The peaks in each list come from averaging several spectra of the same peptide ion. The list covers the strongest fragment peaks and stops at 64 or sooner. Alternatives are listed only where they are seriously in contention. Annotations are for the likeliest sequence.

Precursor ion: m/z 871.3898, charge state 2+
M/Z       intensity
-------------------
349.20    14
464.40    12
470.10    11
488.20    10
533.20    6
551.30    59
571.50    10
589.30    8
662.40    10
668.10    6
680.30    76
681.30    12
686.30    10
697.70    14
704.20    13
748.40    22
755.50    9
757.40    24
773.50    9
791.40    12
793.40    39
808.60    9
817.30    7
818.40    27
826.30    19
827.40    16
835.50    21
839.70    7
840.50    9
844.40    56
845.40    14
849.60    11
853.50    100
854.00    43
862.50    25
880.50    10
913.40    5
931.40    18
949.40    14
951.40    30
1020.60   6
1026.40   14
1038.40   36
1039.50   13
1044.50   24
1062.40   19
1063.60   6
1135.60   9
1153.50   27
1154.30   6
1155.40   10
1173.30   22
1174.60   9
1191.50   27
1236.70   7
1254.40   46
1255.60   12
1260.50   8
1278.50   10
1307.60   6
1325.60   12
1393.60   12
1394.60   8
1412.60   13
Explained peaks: 349.20 y(3), 488.20 b(5), 533.20 y(5)-H2O, 551.30 y(5), 589.30 b(6), 680.30 y(6), 681.30 y(6) isotope, 686.30 b(7)-H2O, 704.20 b(7), 757.40 y(15)^2+, 791.40 b(8), 793.40 y(7), 844.40 b(9)-H2O, 845.40 b(9)-H2O isotope, 880.50 y(8), 931.40 b(10)-H2O, 949.40 b(10), 951.40 y(9), 1020.60 y(10)-H2O, 1038.40 y(10), 1039.50 y(10) isotope, 1044.50 b(11)-H2O, 1062.40 b(11), 1063.60 b(11) isotope, 1153.50 y(11), 1154.30 y(11) isotope, 1191.50 b(12), 1236.70 y(12)-H2O, 1254.40 y(12), 1255.60 y(12) isotope, 1260.50 b(13)-H2O, 1278.50 b(13), 1307.60 y(13)-H2O, 1325.60 y(13), 1393.60 b(14), 1412.60 y(14)
Call: DLTSATDSASLESDSSR [99%]
Mods: none
Molecular formula: C67H112N20O34
Matched intensity: 60%
Bonds covered: 13 of 16
Species: Schizosaccharomyces pombe
Order not shown by the fragments: D1-L2, S15-R17

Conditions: Sample: Schizosaccharomyces pombe. Fragmentation type: CID. The fragment scans are low resolution (about ±0.5 m/z).